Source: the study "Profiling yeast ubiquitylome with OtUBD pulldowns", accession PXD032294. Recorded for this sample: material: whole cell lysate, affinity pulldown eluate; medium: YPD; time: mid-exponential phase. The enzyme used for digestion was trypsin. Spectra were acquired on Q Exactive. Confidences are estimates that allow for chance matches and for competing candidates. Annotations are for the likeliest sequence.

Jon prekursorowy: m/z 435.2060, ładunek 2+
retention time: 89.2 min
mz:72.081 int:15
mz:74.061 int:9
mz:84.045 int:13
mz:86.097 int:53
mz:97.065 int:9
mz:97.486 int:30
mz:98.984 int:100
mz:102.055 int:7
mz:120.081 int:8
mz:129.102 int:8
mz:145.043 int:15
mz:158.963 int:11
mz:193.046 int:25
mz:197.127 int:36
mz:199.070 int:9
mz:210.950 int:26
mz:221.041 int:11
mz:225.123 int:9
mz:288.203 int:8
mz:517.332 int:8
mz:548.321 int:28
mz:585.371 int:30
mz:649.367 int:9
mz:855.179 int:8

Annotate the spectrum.
288.203 -> y_2+, 548.321 -> y_4+, 649.367 -> y_5+, 221.041 -> b_2+, 585.371 -> y_5-CH4SO+, 193.046 -> a_2+, 74.061 -> T immonium, 86.097 -> L/I immonium

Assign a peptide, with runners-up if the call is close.
AC(+45.99)TIM(+15.99)LR (0.98)

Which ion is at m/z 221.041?
Ion b_2+ is the peak at m/z 221.041: the first 2 residues (AC), charge 1+.